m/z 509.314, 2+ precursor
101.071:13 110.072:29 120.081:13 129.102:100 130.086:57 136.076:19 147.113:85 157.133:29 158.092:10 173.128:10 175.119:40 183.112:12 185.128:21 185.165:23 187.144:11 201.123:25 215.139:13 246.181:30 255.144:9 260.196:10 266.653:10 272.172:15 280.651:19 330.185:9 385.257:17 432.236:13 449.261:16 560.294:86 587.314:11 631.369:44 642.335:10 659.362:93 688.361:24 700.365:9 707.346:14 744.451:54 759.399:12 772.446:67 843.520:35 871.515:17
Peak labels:
129.102  y1-H2O
659.362  b5
560.294  b4
147.113  y1
772.446  b6
130.086  y1-NH3
744.451  a6
631.369  a5
843.520  a7
246.181  y2
280.651  b4²⁺
871.515  b7
432.236  b3
101.071  Q immonium
120.081  F immonium
642.335  b5-NH3
330.185  b5²⁺
Interpretation: RFQQVIVK 99%
Mods: none
Molecular formula: C47H80N14O11
Calculated mass: 1016.6131 Da
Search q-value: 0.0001
From protein: Heat shock protein hsp98 (hsp98, P31540)
Protein positions: 351-358
Order taken from the database: R1-Q3

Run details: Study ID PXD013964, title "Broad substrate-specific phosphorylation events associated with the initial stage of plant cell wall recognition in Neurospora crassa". Sample from Neurospora crassa. Recorded for this sample: strain: FGSC 2489; genotype: wild type; medium: Vogel's salts, pre-grown on 2% sucrose; treatment: glucomannodextrins; dose: 2 mM; time: 2 minute. The digesting enzyme was trypsin. Tandem mass spectra were obtained on Q Exactive.